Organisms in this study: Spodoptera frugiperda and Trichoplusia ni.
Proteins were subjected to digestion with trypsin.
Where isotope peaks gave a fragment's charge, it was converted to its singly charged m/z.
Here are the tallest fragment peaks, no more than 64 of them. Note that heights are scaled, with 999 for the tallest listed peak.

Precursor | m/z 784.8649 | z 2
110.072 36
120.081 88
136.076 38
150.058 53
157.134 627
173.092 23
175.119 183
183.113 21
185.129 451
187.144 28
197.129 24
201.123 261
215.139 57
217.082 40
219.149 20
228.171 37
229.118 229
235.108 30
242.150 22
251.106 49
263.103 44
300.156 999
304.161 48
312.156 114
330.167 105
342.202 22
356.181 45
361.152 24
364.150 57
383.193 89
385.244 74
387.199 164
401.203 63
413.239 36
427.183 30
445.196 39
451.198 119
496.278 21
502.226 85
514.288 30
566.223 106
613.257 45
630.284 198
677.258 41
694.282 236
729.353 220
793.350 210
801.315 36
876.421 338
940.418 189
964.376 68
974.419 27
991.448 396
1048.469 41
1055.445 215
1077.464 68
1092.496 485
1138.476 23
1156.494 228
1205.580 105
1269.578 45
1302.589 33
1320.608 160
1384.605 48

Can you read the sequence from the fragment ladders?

The precursor at m/z 784.8649, charge 2+, has a neutral mass of 1567.715 Da.

y series (read from the C-terminus; start 19.018, water plus a proton):
y1 175.119: +156.101 = R
y2 304.161: +129.042 = E
y3 451.198: +147.037 = M(+15.99)
y4 566.223: +115.025 = D
y5 694.282: +128.059 = Q
y6 793.350: +99.068 = V
y7 940.418: +147.068 = F
y8 1055.445: +115.027 = D
y9 1156.494: +101.049 = T
y10 1269.578: +113.084 = L/I
y11 1384.605: +115.027 = D
MH+ minus the last y ion: 184.12 = possibly A + L/I

b series, read from the N-terminus, beginning at a proton (1.007):
b2 185.129: +184.122 = possibly A + L/I
b3 300.156: +115.027 = D
b4 413.239: +113.083 = L/I
b5 514.288: +101.049 = T

Sequence with mass gaps: <184.122>DLTDFVQDM[+15.9949]ER. Any L could be I.

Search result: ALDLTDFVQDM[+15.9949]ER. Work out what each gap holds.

The gap of 184.122 is AL, calculated 184.121.
The whole peptide comes to 1567.719 Da, against 1567.715 measured.

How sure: 0.99
Labelled peaks:
| m/z | ion |
|---|---|
| 175.119 | y1 +R |
| 304.161 | y2 +E |
| 451.198 | y3 +M[+15.9949] |
| 566.223 | y4 +D |
| 694.282 | y5 +Q |
| 793.350 | y6 +V |
| 940.418 | y7 +F |
| 1055.445 | y8 +D |
| 1156.494 | y9 +T |
| 1269.578 | y10 +L |
| 1384.605 | y11 +D |
| 185.129 | b2 +AL |
| 300.156 | b3 +D |
| 413.239 | b4 +L |
| 514.288 | b5 +T |
| 387.199 | y3-CH4SO |
| 502.226 | y4-CH4SO |
| 630.284 | y5-CH4SO |
| 677.258 | y5-NH3 |
| 729.353 | y6-CH4SO |
| 876.421 | y7-CH4SO |
| 991.448 | y8-CH4SO |
| 1092.496 | y9-CH4SO |
| 1138.476 | y9-H2O |
| 1205.580 | y10-CH4SO |
| 1320.608 | y11-CH4SO |
| 496.278 | b5-H2O |
| 157.134 | a2 |
| 385.244 | a4 |
| 187.144 | int. LT-CO |
| 197.129 | int. LT-H2O |
| 201.123 | int. LD-CO |
| 215.139 | int. LT |
| 217.082 | int. TD |
| 229.118 | int. LD |
| 235.108 | int. DF-CO |
| 263.103 | int. DF |
| 312.156 | int. DLT-H2O |
| 330.167 | int. DLT |
| 342.202 | int. LDL |
| 364.150 | int. TDF |
| 445.196 | int. DLTD |
| 120.081 | F immonium |